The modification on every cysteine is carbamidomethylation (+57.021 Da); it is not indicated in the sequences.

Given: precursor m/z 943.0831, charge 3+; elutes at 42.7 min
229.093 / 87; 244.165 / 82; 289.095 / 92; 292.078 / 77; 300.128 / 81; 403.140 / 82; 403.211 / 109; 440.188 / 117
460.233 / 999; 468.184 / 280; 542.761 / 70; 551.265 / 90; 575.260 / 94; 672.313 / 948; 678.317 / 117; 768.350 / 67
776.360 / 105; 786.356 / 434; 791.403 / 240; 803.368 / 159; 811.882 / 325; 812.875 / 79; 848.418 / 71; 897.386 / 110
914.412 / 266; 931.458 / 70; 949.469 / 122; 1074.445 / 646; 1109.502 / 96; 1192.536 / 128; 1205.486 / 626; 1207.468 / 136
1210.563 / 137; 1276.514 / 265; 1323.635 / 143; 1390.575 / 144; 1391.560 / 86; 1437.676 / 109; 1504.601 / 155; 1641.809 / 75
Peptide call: SEGGHPLLGTCTLNNAMCQNPDGPMR
Estimated probability: 99%
Alternatives: n/a
Precursor error: -1.1 ppm
Matched intensity: 91%
Bond coverage: 17 of 25
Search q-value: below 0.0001
From protein: Lipoprotein (FRAAL6195, Q0RCK6)
Organism: Frankia alni
Observed mass: 2826.227 Da
Order not fixed by the main ion series: S1-H5, P6-L7, T12-L13, P24-R26
Annotation: 229.093: int. NN, 289.095: int. CQ, 292.078: int. MC, 300.128: int. NNA, 403.140: int. CQN, 403.211: y3, 440.188: a5, 460.233: y4, 468.184: b5, 575.260: y5, 672.313: y6, 678.317: b7, 768.350: y7-H2O, 776.360: b15++, 786.356: y7, 791.403: b8, 803.368: b16-NH3++, 811.882: b16++, 848.418: b9, 897.386: y8-NH3, 914.412: y8, 931.458: b10-H2O, 949.469: b10, 1074.445: y9, 1109.502: b11, 1192.536: b12-H2O, 1205.486: y10, 1276.514: y11, 1323.635: b13, 1390.575: y12, 1437.676: b14, 1504.601: y13

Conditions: The sample analysed here came from Frankia alni ACN14a. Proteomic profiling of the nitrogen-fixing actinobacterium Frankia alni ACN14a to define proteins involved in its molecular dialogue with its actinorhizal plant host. The sample: strain: ACN14a. Cleavage enzyme: trypsin. Mass spectrometer used: Q Exactive.